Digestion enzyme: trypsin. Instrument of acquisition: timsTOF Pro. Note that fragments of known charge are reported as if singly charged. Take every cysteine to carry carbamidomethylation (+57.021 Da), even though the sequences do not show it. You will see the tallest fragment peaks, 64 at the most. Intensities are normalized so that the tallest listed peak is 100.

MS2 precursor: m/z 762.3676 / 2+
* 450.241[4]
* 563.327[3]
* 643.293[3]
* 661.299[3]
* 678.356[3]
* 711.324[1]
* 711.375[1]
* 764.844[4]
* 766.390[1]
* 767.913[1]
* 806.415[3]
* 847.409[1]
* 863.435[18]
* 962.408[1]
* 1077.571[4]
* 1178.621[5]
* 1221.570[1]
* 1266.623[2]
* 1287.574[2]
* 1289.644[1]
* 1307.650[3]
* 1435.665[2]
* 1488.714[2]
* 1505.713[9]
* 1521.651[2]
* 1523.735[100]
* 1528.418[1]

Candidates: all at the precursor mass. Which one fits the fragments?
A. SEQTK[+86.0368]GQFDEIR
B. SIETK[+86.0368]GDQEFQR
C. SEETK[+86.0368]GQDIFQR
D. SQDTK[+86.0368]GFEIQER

C. Looking at matched b and y ions, we get 1 for A, 2 for B, 10 for C and 0 for D.

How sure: 0.90
Interpreted peaks:
y3+: 450.24
y4+: 563.33
y5+: 678.36
y6+: 806.42
y7+: 863.44
y8+: 1077.57
y9+: 1178.62
y10+: 1307.65
b5+: 661.30
b10+: 1221.57
y10-H2O+: 1289.64
b5-H2O+: 643.29
prec+: 1523.74